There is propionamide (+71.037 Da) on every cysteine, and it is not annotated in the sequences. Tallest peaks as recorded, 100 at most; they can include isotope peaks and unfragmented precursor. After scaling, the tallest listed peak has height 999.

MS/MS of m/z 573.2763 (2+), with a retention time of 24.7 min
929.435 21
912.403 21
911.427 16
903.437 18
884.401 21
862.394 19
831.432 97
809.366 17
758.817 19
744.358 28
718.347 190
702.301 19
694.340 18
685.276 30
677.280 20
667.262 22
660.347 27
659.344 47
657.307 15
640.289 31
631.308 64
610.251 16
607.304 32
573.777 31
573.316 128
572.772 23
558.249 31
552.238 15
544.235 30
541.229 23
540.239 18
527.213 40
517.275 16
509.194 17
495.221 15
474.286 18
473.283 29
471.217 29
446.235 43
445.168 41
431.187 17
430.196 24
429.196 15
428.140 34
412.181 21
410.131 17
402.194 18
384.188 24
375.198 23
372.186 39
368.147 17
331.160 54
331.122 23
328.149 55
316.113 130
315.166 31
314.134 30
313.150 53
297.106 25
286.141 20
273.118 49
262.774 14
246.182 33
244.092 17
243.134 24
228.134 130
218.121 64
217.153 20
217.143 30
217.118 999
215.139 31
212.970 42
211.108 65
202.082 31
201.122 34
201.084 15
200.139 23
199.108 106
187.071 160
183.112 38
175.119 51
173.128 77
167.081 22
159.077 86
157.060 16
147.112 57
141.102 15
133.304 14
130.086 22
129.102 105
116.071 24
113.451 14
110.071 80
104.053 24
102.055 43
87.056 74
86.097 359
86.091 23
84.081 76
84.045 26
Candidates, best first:
- INSGGEVSANPT (0.99)
Chemical formula: C46H76N14O20
Cleavages seen: 8 of 11
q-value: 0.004
Neutral mass: 1144.538 Da
Termini: one end was not made by the enzyme
Marked peaks:
84.045  Imm-E-H2O
86.097  Imm-L/I
87.056  Imm-N
102.055  y1-H2O
159.077  int SA
187.071  int GE
199.108  y2-H2O
200.139  a2
202.082  int NS
211.108  b2-NH3
217.118  y2
218.121  y2 M+1
228.134  b2
244.092  int GGE
273.118  int SAN
286.141  int GEV
313.150  y3-H2O
314.134  y3-NH3
315.166  b3
331.122  int SGGE
331.160  y3
372.186  b4
384.188  y4-H2O
402.194  y4
412.181  b5-NH3
471.217  y5-H2O
540.239  b6-H2O
541.229  b6-NH3
558.249  b6
640.289  b7-NH3
657.307  b7
744.358  b8
911.427  b10-H2O
912.403  b10-NH3
929.435  b10

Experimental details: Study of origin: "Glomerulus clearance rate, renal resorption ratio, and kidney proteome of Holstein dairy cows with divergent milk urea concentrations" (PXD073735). Sample: Bos taurus. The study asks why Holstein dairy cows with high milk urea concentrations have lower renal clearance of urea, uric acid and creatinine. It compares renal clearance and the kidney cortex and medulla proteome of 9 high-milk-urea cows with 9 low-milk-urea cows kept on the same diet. Conditions of this sample: strain: German Holstein; material: kidney cortex and medulla; medium: total mixed ration, 15% crude protein. The digest was prepared with trypsin. The data come from Q Exactive HF.